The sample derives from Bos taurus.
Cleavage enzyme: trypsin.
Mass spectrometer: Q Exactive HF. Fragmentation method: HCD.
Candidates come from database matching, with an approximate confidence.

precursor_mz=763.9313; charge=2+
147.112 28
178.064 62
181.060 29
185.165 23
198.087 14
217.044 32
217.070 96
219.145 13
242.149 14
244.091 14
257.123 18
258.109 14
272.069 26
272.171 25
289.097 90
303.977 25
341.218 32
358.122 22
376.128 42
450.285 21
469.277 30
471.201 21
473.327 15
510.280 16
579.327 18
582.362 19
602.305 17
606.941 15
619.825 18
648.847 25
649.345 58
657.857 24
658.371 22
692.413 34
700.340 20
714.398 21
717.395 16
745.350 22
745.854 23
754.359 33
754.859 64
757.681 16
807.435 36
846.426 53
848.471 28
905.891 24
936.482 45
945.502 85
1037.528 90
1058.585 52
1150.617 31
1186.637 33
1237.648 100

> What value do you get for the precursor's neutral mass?
Take the m/z, subtract 1.00728, multiply what remains by 2, and you get 1525.848 Da.

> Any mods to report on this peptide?
No, nothing to report.

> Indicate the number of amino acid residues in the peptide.
13 amino acid residues.

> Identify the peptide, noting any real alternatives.
VLQQLVEEDRLGK
Est. probability: 99%

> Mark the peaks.
147.11: y1
185.17: a2
341.22: b3
469.28: b4
473.33: y4
582.36: b5
648.85: y11-H2O++
649.35: y11-NH3++
657.86: y11++
714.40: y12++
717.40: y6
846.43: y7
945.50: y8
1037.53: b9-NH3
1058.59: y9
1186.64: y10